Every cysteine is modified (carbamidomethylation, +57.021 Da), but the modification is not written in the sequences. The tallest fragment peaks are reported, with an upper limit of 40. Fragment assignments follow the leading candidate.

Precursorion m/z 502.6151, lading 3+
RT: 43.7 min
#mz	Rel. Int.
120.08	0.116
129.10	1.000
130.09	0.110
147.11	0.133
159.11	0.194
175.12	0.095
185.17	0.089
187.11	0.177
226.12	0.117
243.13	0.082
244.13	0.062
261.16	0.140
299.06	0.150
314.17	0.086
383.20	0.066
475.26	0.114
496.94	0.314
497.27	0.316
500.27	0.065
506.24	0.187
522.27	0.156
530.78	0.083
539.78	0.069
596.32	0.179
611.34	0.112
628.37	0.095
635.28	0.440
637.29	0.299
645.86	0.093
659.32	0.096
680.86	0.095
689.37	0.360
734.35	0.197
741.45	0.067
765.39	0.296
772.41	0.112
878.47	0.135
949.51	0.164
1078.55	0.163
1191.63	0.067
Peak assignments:
- 129.10: y1-H2O
- 689.37: y12²⁺
- 497.27: precursor-NH3³⁺ iso1
- 496.94: precursor-NH3³⁺
- 637.29: y5
- 765.39: y6
- 159.11: int(SV-CO)
- 596.32: y10²⁺
- 187.11: int(SV)
- 949.51: y8
- 1078.55: y9
- 522.27: y4
- 261.16: y2
- 878.47: y7
- 147.11: y1
- 120.08: immonium F
- 475.26: y8²⁺
- 611.34: b6-NH3
- 130.09: y1-NH3
- 680.86: y12-NH3²⁺
- 628.37: b6
- 645.86: y11²⁺
- 314.17: int(IEA)
- 530.78: y9-H2O²⁺
- 243.13: int(IE)
- 539.78: y9²⁺
- 1191.63: y10
- 741.45: b7
- 383.20: y6²⁺
- 244.13: y2-NH3
Top hit: KSVIEALKDNFNK, near certain, 99%
Modifications: none | Molecular formula: C67H112N18O21 | Explained intensity: 78% | Cleavages seen: 11 of 12 | From protein: Ribosome-recycling factor, mitochondrial (MRRF, Q96E11) | Precursor neutral mass: 1504.823 Da

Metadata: Sample from Homo sapiens. Fragment ions were generated by HCD.